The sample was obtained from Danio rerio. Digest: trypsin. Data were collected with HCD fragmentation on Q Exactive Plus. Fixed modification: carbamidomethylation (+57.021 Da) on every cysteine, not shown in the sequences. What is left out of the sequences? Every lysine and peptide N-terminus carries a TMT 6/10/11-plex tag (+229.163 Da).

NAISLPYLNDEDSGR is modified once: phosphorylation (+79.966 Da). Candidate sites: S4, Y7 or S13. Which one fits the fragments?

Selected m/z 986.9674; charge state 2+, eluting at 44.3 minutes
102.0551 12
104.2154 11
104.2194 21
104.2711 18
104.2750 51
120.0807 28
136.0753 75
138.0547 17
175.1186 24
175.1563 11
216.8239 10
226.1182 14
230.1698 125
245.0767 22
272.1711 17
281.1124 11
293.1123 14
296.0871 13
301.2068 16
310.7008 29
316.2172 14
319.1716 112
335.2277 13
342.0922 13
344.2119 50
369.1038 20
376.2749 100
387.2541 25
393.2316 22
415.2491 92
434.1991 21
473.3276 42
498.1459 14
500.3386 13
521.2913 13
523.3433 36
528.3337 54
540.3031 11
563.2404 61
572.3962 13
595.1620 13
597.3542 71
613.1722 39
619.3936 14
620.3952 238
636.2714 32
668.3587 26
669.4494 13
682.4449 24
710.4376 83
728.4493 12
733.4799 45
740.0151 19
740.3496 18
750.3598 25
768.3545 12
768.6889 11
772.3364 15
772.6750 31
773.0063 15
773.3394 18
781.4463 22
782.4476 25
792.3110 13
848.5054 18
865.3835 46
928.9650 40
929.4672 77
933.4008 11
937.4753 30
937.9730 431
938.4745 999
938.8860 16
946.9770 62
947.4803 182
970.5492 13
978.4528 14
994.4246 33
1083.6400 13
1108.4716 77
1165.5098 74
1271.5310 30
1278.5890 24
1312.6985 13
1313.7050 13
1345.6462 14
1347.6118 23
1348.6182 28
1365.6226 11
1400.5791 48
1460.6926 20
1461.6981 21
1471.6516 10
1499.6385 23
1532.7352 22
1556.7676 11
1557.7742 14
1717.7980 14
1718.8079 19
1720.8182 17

Evidence: y10 at 1165.5098 and y11 at 1278.5890. Fits S4. Does not fit Y7. The site that agrees with y3 at 319.1716, y5 at 563.2404 and y10 at 1165.5098 is S4 and not S13. The answer is S4, corresponding to NAIS[+79.9663]LPYLNDEDSGR.

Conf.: very strong, 99%
Fragment ions: 102.0551 is imm. E; 136.0753 is imm. Y; 175.1186 is y1; 230.1698 is tag ion; 316.2172 is a1; 319.1716 is y3; 344.2119 is b1; 387.2541 is a2; 415.2491 is b2; 434.1991 is y4; 500.3386 is a3; 528.3337 is b3; 563.2404 is y5; 597.3542 is b4-H3PO4; 710.4376 is b5-H3PO4; 792.3110 is y7; 937.9730 is precursor-H3PO4++; 970.5492 is b7-H3PO4; 978.4528 is precursor-NH3++; 1083.6400 is b8-H3PO4; 1165.5098 is y10; 1278.5890 is y11; 1312.6985 is b10-H3PO4; 1313.7050 is b10-H3PO4 isotope; 1347.6118 is y12-H3PO4; 1348.6182 is y12-H3PO4 isotope; 1460.6926 is y13-H3PO4; 1461.6981 is y13-H3PO4 isotope; 1556.7676 is b12-H3PO4; 1557.7742 is b12-H3PO4 isotope